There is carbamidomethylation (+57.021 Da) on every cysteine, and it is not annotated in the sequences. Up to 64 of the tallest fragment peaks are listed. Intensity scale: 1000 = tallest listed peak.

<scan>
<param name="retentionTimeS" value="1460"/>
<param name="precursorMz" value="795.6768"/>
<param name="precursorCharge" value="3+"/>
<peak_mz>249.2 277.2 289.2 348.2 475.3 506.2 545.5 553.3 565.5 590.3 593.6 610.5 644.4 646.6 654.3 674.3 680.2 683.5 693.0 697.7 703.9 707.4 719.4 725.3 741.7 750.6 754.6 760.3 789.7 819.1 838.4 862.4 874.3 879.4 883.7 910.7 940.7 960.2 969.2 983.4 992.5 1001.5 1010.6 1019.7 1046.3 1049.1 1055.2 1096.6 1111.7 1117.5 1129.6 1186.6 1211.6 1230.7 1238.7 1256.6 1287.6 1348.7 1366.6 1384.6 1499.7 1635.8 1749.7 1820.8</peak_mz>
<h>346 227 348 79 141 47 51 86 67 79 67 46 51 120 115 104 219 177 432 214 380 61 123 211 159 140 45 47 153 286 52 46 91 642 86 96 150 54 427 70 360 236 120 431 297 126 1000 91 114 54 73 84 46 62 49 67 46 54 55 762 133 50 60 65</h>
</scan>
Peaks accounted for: [(249.2, "a2"), (277.2, "b2"), (289.2, "y2"), (348.2, "b3"), (475.3, "y4"), (506.2, "b5"), (565.5, "y9 2+"), (590.3, "y5"), (644.4, "y11 2+"), (646.6, "y17 3+"), (674.3, "y18-H2O 3+ or y18-NH3 3+"), (680.2, "y18 3+"), (693.0, "y12 2+"), (697.7, "b13 2+ or y19-H2O 3+"), (703.9, "y19 3+"), (719.4, "y6"), (741.7, "y20 3+ or y13-H2O 2+"), (750.6, "y13 2+"), (789.7, "precursor-H2O 3+"), (819.1, "y14 2+"), (862.4, "y7-NH3"), (879.4, "y7"), (883.7, "y15 2+"), (940.7, "y16 2+"), (960.2, "y17-H2O 2+"), (969.2, "y17 2+"), (983.4, "b9-H2O"), (992.5, "y8"), (1001.5, "b9"), (1010.6, "y18-H2O 2+"), (1019.7, "y18 2+"), (1049.1, "b19 2+"), (1055.2, "y19 2+"), (1111.7, "y20 2+"), (1129.6, "y9"), (1186.6, "y10"), (1256.6, "b12"), (1287.6, "y11"), (1366.6, "y12-H2O"), (1384.6, "y12"), (1499.7, "y13")]
Candidate peptides:
#1 YLATGNEHDPTGHICEDADNR (99%)
Modifications: only the fixed ones; Calculated mass: 2384.0088 Da; Bonds covered: 18 of 20; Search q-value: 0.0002; Residues whose order the peaks leave open: A18-D19, N20-R21

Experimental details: Conditions of this sample: run type: fraction series; organism: Candidatus Nanohaloarchaeum antarcticus with Halorubrum lacusprofundi (enrichment co-culture); material: cells (whole cell protein extract); extract: SDS-PAGE gel slice, in-gel trypsin digest; fraction: gel slice 52-95 kDa. Proteolysis: trypsin. Instrument = Orbitrap Fusion Lumos. MS2 resolution: low (0.5 m/z tolerance).